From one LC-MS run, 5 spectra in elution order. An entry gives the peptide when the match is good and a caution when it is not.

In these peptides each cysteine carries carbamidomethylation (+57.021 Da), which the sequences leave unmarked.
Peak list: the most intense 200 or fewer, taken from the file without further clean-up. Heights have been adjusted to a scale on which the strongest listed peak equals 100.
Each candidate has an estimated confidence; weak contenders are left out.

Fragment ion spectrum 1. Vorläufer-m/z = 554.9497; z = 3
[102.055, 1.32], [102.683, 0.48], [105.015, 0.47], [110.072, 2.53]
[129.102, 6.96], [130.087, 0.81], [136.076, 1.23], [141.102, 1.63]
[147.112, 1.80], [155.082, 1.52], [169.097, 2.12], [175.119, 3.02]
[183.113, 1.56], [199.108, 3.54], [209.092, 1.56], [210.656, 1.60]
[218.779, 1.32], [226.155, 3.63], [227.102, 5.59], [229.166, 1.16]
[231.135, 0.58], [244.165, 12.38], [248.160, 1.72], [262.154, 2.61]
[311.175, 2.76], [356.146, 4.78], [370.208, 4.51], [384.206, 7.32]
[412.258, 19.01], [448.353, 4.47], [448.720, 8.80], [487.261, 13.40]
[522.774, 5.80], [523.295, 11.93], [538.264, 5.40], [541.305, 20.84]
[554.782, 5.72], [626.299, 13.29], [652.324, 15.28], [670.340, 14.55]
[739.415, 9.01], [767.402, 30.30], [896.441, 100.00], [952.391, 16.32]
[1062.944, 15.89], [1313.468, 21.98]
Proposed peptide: no reliable match

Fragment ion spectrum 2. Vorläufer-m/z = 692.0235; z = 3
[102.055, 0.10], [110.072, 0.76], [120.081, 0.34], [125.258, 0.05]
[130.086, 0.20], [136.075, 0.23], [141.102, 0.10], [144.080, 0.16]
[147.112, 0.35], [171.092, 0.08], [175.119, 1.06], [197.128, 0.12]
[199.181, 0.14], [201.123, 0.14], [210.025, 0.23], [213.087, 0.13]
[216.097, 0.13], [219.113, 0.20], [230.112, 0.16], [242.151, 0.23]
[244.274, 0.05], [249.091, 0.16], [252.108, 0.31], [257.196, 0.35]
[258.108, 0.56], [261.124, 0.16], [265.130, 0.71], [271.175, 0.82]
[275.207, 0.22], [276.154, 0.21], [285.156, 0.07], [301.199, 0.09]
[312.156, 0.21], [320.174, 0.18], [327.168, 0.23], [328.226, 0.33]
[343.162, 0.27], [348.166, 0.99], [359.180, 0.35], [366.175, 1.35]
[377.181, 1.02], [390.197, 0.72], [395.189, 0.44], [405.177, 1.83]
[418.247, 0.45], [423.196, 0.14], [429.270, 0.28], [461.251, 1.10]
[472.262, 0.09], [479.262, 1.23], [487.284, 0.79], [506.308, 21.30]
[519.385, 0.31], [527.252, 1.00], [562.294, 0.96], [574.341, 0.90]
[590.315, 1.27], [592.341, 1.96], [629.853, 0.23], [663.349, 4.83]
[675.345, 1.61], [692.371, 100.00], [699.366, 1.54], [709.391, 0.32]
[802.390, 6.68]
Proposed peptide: [Formyl]-VHTILISTQHNPDVTNEK, 90%
Elemental formula: C89H144N26O31
Error: -0.2 ppm
Explained intensity: 12%
Backbone bonds with an ion: 10 of 17
Protein's organism: Chlamydomonas reinhardtii
Labelled peaks:
- y7, 802.390
- b5, 592.341
- b3, 366.175
- y5, 590.315
- b4, 479.262
- b4-H2O, 461.251
- y9++, 527.252
- b3-H2O, 348.166
- b5-H2O, 574.341
- immonium H, 110.072
- y3, 390.197
- b2, 265.130
- y1, 147.112
- y2, 276.154
- int PDV, 312.156
- y1-NH3, 130.086
- immonium E, 102.055

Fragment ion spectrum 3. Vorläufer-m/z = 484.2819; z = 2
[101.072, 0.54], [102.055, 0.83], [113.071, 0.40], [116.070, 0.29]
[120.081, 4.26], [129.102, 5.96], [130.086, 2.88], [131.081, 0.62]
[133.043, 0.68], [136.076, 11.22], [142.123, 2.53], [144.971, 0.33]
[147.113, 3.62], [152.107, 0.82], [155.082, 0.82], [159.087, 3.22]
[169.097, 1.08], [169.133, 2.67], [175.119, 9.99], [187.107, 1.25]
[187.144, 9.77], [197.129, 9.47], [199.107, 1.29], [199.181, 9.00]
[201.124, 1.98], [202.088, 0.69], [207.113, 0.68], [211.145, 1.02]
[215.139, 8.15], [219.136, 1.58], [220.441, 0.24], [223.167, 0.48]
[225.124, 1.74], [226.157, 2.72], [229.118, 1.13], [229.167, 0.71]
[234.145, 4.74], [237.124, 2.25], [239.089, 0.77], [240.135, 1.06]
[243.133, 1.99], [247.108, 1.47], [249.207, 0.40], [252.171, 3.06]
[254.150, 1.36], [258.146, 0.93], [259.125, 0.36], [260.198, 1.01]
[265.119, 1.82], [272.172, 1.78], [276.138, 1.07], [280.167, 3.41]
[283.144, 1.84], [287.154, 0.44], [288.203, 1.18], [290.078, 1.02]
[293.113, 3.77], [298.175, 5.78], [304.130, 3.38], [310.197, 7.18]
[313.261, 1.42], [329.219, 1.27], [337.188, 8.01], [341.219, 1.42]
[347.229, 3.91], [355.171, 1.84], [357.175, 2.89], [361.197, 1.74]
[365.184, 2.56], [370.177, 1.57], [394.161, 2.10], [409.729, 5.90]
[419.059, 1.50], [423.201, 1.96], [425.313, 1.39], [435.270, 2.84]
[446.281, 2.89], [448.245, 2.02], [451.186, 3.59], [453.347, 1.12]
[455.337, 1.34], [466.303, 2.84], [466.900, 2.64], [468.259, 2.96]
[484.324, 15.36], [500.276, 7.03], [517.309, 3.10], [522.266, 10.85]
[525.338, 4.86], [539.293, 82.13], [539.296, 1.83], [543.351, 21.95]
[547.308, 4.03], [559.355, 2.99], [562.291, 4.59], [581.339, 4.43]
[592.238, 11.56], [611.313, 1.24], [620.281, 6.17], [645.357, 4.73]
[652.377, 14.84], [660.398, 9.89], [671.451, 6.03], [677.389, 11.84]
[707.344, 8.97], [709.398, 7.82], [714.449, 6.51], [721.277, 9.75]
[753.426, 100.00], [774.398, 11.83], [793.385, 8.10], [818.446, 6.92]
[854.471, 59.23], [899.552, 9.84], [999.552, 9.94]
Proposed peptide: ITTLPN[Ammonia-loss]GLR, 70%
Labelled peaks:
- y7, 753.426
- y5, 539.293
- y8, 854.471
- y6, 652.377
- y5-NH3, 522.266
- y1, 175.119
- a2, 187.144
- b2-H2O, 197.129
- b2, 215.139
- b3-H2O, 298.175
- int LPN[Ammonia-loss]G, 365.184
- y2, 288.203
- int LP, 211.145

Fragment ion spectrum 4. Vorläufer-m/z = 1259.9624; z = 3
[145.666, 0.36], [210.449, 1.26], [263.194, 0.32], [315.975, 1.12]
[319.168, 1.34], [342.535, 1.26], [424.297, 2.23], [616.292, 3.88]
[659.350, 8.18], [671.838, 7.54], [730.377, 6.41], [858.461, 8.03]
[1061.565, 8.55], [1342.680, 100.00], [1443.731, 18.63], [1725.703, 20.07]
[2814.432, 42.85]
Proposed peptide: VDDSIYAQAPAPEPVKVENPVSGAPGTSAAGAAPAATGSR at M+1, 45%; VDDSIYAQAPAPEPVKVEN[Deamidated]PVSGAPGTSAAGAAPAATGSR, 15%
Labelled peaks (best match):
- y16, 1342.680
- y31, 2814.432
- y7, 659.350
- y16++, 671.838
- y8, 730.377
- y3, 319.168

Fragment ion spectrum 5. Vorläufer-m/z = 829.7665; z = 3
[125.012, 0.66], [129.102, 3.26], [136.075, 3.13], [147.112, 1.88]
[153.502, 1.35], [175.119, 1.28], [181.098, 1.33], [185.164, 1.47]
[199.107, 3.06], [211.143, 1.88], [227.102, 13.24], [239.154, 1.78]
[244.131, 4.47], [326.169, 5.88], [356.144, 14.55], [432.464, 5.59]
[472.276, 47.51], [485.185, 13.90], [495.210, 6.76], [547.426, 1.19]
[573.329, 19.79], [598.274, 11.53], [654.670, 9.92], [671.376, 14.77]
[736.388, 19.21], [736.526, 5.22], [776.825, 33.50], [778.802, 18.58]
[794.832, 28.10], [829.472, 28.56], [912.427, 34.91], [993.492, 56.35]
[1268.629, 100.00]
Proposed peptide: [Formyl]-TPEELSNLIKDLIEQYTPEVK, 85%
Elemental formula: C111H179N25O39
Error: -0.6 ppm
Explained intensity: 69%
Backbone bonds with an ion: 11 of 20
Protein's organism: Chlamydomonas reinhardtii
Labelled peaks:
- b11, 1268.629
- y8, 993.492
- y4, 472.276
- b8, 912.427
- y5, 573.329
- y6, 736.388
- b3, 356.144
- b4, 485.185
- b2, 227.102
- b5, 598.274
- int PEV, 326.169
- int KD, 244.131
- y1-H2O, 129.102
- immonium Y, 136.075
- a2, 199.107
- y1, 147.112

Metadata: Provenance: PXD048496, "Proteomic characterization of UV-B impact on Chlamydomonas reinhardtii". Species of origin: Chlamydomonas reinhardtii. Cells disrupted with glass beads; membrane-enriched pellet solubilized in SDS/Laemmli, stacked in NuPAGE gel, in-gel trypsin digestion; nanoLC-MS/MS on a C18 column with 120-min gradient, Q Exactive HF, label-free. Recorded for this sample: material: cells, membrane-enriched pellet; treatment: UV-B; time: 16 h; medium: High Salt Medium. The proteins underwent trypsin digestion. Instrument | Q Exactive HF.